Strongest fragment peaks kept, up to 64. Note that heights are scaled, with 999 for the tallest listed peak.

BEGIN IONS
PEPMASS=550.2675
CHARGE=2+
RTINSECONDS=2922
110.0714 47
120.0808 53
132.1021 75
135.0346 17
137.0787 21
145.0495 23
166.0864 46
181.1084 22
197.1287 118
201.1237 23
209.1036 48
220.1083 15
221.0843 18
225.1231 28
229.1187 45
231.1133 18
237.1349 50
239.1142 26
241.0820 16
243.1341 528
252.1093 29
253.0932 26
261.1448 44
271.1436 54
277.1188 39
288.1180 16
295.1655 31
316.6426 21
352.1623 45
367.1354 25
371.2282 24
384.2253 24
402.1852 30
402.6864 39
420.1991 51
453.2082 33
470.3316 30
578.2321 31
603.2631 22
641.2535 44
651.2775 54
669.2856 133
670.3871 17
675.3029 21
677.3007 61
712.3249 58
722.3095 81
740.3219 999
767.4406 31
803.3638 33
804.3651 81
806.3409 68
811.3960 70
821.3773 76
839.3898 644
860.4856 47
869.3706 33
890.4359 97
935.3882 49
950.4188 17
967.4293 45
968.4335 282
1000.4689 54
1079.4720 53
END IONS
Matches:
#1 VHDTSEAVEL, 99%
Mods: none
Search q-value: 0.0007
Protein: A-kinase anchor protein 17A (AKAP17A, Q02040)
Protein's organism: Homo sapiens
Measured neutral mass: 1098.520 Da
Order not shown by the fragments: S5-E6
Peak labels:
* 740.3219 = b7
* 839.3898 = b8
* 243.1341 = y2-H2O
* 968.4335 = b9
* 669.2856 = b6
* 722.3095 = b7-H2O
* 821.3773 = b8-H2O
* 132.1021 = y1
* 811.3960 = a8
* 712.3249 = a7
* 651.2775 = b6-H2O
* 1000.4689 = y9
* 420.1991 = b8++
* 237.1349 = b2
* 110.0714 = H immonium
* 352.1623 = b3
* 229.1187 = int(VE)
* 261.1448 = y2
* 453.2082 = b4
* 253.0932 = int(HD)
* 201.1237 = int(VE-CO)
* 950.4188 = b9-H2O
* 288.1180 = int(SEA)
Probably co-isolated: NHDPNVEEF (2+, m/z 550.74): y1 166.0864, b2 252.1093, b3 367.1354, b5 578.2321, b6 677.3007, b7 806.3409, b8 935.3882

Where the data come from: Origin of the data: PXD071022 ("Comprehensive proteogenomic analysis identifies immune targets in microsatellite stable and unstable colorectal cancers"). The biological material was derived from Homo sapiens. Conditions of this sample: material: primary tumor tissue (colon); clinical group: colorectal adenocarcinoma; extract: HLA class I peptides (W6/32 immunoprecipitation). The peptides under study were measured in the absence of a protease digestion step. What were the spectra measured on? Orbitrap Ascend.